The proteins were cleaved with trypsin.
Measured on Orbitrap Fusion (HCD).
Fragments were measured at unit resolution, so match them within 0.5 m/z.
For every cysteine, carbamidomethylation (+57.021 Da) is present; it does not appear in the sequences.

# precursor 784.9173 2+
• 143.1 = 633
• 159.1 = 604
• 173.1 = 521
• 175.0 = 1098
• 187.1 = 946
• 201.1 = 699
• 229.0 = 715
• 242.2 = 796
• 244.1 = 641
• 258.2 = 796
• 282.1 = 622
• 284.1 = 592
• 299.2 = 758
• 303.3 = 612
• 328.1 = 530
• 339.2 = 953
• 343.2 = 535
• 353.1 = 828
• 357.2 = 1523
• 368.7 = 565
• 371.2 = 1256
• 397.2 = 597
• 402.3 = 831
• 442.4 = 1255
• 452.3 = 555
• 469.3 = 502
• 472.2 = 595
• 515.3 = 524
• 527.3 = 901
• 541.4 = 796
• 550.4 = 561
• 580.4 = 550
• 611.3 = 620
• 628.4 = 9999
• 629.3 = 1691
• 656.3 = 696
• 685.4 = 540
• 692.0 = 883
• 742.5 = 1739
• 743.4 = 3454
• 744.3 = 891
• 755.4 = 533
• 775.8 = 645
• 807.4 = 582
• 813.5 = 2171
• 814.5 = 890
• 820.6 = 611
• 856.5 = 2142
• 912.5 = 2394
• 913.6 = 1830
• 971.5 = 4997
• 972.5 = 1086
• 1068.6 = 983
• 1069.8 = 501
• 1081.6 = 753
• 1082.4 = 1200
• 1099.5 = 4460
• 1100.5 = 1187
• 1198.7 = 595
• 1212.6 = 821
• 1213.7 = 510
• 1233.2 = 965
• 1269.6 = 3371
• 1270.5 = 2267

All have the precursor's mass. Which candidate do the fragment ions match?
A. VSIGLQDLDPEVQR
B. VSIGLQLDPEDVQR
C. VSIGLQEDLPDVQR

VSIGLQDLDPEVQR (A). Matches among the b and y ions: 14 for A, 12 for B and 11 for C.

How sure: 99%
Annotation:
a2 159.1
y1 175.0
b2 187.1
b3-H2O 282.1
y2 303.3
b4-H2O 339.2
b4 357.2
y3 402.3
a5 442.4
b5-H2O 452.3
y9++ 550.4
b6-H2O 580.4
y5-NH3 611.3
y5 628.4
y5 13C 629.3
a7 685.4
y12++ 692.0
y6 743.4
y6 13C 744.3
parent-H2O++ 775.8
y7 856.5
y8 971.5
y8 13C 972.5
y9-H2O 1081.6
y9-NH3 1082.4
y9 1099.5
y9 13C 1100.5
y10 1212.6
y10 13C 1213.7
y11 1269.6
y11 13C 1270.5